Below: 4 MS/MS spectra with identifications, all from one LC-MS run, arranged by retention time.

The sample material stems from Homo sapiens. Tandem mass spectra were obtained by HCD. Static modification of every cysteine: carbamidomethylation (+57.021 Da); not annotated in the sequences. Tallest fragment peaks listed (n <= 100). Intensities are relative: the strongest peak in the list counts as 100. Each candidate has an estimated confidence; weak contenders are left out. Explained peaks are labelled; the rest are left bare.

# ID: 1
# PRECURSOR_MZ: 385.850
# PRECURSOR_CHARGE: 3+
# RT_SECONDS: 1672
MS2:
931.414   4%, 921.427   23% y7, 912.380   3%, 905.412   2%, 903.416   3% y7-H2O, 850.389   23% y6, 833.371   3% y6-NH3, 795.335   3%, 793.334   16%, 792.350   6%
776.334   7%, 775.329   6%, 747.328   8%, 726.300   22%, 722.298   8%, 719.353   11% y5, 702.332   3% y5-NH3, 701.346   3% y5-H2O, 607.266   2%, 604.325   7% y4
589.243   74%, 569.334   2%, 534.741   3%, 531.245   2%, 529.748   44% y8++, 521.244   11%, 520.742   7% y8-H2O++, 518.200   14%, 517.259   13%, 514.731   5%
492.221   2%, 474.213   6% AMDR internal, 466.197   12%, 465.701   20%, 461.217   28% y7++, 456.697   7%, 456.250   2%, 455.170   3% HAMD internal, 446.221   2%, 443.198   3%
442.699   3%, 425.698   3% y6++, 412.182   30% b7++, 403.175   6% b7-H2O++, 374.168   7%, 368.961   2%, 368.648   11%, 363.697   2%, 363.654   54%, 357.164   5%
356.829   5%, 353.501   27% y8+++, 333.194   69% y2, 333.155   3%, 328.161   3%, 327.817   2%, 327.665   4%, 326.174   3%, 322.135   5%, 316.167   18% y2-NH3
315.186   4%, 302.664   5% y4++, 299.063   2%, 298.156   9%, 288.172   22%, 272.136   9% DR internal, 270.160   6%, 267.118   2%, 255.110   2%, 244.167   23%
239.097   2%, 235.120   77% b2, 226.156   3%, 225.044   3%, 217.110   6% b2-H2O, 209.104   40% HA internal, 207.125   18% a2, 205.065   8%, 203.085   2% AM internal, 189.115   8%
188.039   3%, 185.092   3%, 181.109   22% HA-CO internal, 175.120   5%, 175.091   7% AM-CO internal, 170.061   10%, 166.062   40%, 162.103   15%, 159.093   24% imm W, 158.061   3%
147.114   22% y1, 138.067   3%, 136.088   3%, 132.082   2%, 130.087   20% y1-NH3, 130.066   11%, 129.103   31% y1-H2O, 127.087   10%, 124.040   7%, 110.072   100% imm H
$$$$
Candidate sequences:
  PHAMDRDWK 0.90

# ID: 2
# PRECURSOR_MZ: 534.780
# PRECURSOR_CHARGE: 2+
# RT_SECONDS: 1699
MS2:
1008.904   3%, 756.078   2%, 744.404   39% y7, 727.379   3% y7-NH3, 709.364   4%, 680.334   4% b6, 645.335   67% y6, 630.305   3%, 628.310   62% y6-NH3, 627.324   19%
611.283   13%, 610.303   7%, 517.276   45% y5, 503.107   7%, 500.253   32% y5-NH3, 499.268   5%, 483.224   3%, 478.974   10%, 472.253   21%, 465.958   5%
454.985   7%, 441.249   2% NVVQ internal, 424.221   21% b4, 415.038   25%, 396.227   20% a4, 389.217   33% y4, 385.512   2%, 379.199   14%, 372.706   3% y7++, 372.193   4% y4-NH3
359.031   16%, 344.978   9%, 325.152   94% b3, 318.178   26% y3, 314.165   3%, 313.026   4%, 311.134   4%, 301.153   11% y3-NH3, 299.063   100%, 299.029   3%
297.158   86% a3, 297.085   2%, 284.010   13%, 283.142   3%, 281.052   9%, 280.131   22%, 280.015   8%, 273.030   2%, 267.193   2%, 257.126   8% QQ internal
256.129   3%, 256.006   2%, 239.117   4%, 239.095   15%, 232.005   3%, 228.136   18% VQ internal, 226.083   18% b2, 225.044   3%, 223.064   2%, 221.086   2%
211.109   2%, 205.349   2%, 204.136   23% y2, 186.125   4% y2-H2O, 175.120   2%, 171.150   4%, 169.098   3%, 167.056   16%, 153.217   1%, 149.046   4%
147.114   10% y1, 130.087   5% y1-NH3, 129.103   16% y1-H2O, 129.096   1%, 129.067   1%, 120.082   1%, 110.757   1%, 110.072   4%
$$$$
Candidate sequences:
  [Gln->pyro-Glu]-QNVVQQANGK 0.99

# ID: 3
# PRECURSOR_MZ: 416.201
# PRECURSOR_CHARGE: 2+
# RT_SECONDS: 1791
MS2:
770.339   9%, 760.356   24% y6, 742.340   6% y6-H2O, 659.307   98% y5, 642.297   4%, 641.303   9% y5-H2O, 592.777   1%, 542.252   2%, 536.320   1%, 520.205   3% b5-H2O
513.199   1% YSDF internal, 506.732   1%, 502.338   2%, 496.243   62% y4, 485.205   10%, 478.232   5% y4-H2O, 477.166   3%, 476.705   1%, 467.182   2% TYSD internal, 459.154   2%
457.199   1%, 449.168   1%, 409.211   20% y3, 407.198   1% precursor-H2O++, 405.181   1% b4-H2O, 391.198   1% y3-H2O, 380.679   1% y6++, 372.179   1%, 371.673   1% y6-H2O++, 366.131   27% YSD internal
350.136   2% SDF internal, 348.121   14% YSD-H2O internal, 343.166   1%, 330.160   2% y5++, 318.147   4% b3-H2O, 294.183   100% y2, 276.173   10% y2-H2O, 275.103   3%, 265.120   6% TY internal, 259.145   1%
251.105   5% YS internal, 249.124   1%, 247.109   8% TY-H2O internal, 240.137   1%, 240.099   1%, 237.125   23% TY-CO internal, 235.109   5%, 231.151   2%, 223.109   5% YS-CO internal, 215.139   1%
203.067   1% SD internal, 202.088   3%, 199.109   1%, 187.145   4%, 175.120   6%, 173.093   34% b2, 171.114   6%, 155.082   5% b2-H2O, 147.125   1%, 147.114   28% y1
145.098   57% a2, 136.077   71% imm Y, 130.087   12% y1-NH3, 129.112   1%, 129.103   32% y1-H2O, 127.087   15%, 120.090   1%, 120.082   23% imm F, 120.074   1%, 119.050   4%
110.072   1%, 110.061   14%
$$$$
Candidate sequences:
  ATYSDFK 0.99

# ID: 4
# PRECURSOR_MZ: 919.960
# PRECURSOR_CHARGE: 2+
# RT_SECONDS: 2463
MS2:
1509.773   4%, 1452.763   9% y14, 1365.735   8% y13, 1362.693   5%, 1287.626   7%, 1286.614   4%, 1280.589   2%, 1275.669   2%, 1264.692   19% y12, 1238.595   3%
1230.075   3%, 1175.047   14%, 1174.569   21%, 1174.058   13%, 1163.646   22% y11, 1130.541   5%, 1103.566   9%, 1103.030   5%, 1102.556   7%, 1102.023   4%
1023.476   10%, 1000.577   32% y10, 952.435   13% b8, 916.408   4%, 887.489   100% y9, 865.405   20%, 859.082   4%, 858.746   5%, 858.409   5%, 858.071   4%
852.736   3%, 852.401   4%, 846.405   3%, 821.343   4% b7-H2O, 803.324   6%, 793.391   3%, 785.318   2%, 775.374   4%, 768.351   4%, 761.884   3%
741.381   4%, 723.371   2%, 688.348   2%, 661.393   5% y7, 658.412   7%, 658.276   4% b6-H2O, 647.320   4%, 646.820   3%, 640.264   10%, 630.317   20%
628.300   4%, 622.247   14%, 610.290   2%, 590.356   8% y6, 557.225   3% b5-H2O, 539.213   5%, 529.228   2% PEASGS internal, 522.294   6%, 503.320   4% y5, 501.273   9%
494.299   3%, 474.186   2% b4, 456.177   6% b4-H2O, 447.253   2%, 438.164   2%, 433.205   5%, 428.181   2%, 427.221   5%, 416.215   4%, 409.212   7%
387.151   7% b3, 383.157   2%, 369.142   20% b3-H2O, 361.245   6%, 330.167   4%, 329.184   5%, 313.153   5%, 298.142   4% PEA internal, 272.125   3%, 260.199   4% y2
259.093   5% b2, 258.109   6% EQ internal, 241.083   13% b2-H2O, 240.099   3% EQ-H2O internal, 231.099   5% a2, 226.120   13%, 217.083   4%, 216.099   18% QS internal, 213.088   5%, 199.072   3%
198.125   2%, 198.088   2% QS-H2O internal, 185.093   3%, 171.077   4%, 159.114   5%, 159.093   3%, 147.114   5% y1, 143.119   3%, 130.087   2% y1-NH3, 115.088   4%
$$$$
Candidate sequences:
  EEQSTTYLPEASGSVLK 0.99